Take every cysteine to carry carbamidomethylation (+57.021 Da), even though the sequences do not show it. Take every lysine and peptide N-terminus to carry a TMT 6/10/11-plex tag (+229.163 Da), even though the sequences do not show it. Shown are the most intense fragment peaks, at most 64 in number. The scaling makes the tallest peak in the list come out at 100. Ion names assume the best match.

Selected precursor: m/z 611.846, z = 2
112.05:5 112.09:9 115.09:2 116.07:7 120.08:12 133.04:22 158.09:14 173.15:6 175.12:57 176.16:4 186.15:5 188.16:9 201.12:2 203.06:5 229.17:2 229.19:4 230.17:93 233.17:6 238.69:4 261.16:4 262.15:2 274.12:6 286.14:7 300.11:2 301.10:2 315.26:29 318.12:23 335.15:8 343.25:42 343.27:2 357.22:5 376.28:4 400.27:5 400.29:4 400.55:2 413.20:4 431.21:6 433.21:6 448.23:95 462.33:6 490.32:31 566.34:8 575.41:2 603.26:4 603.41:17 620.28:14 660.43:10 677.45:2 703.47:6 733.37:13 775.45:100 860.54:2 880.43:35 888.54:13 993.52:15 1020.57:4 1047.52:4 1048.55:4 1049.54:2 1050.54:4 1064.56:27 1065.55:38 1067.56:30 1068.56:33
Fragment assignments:
175.12,y1 +R
335.15,y2 +C
448.23,y3 +L
620.28,y5 +GD
733.37,y6 +L
880.43,y7 +F
343.25,b1 +L
490.32,b2 +F
603.41,b3 +L
660.43,b4 +G
775.45,b5 +D
888.54,b6 +L
158.09,y1-NH3
318.12,y2-NH3
431.21,y3-NH3
603.26,y5-NH3
315.26,a1
462.33,a2
575.41,a3
860.54,a6
233.17,int. FL-CO
261.16,int. FL
274.12,int. LC
286.14,int. LGD
433.21,int. FLGD
112.09,immonium R-NH3
120.08,immonium F
133.04,immonium C(cam)
230.17,whole tag
Peptide call: LFLGDLCR 0.99
Mods: only the fixed ones; Order not shown by the fragments: none

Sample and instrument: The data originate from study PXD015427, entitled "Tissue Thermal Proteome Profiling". Sample origin: Rattus norvegicus. Protease: trypsin. MS/MS on Q Exactive, fragmentation by HCD.